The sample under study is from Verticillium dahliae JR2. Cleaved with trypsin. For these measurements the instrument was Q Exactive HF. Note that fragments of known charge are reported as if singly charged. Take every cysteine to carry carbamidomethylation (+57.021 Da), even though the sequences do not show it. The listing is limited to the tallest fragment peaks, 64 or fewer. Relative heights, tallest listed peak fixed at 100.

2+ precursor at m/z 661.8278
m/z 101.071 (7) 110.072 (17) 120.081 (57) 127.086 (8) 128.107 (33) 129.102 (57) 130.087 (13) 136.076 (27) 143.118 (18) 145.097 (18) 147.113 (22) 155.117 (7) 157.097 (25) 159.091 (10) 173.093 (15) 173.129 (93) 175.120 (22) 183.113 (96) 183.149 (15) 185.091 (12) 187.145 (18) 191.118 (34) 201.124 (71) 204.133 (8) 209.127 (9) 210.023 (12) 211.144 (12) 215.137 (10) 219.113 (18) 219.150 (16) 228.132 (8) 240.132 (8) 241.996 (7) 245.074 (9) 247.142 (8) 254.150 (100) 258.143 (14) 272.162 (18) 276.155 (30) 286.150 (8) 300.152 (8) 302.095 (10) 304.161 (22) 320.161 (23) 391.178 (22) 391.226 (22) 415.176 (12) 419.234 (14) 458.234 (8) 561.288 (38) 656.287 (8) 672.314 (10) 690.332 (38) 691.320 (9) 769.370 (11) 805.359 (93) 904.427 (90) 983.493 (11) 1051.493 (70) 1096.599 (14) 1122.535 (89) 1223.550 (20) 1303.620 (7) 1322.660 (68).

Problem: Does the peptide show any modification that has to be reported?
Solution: No, there is none to report.

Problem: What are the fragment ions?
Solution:
ion	m/z
immonium F	120.081
y1-H2O	129.102
y1-NH3	130.087
TA-CO internal	145.097
y1	147.113
TA internal	173.093
a2	173.129
b2-H2O	183.113
AF-CO internal	191.118
b2	201.124
AF internal	219.113
FV-CO internal	219.150
FV internal	247.142
b3-H2O	254.150
y2-H2O	258.143
b3	272.162
y2	276.155
TAF internal	320.161
b4	419.234
y5	561.288
y6-H2O	672.314
y6	690.332
y7	805.359
y8	904.427
y9	1051.493
y10	1122.535

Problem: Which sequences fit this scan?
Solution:
  VTAFVDEGLDEK [confident]

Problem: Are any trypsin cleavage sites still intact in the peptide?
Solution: None were missed.

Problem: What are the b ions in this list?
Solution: b2, b3 and b4.

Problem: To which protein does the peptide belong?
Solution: uracil phosphoribosyltransferase (VDGE_30567, A0A2J8DZY6), residues 221 to 232; the same sequence is also encoded elsewhere (other genes: 1).